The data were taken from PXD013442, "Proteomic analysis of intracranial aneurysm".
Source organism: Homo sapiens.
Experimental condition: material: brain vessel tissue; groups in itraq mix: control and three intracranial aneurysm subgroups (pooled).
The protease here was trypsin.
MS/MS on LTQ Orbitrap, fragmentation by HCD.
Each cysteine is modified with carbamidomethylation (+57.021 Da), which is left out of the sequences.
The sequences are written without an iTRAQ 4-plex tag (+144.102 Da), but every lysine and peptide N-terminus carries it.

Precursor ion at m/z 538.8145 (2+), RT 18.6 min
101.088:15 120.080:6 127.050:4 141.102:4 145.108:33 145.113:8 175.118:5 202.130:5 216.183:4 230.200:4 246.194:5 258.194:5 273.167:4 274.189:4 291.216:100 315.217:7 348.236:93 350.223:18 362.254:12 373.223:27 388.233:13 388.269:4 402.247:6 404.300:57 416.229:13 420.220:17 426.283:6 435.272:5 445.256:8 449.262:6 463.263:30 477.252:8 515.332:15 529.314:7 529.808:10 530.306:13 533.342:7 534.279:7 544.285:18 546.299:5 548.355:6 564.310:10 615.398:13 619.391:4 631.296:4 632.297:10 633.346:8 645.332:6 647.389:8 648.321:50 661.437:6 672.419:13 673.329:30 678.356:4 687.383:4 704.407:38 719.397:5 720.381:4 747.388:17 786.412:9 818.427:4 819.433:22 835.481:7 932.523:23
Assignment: LDGNEIK
Posterior probability: 99%
Mods: only the fixed ones
Elemental formula: C41[13C]6H81N11[15N]2O15
Error: +2.5 ppm
Bonds covered: 6 of 6
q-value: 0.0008
Neutral mass: 1075.614 Da
Residues the ladder does not order: none
Interpreted peaks:
mz,ion
291.216,y1
404.300,y2
704.407,y5
145.108,tag ion
673.329,b5
373.223,b2
819.433,y6
544.285,b4
515.332,y3-H2O
530.306,prec-NH3^2+
529.808,prec-H2O^2+
786.412,b6
647.389,y4
533.342,y3
402.247,a3
645.332,a5
258.194,b1
230.200,a1
274.189,y1-NH3
687.383,y5-NH3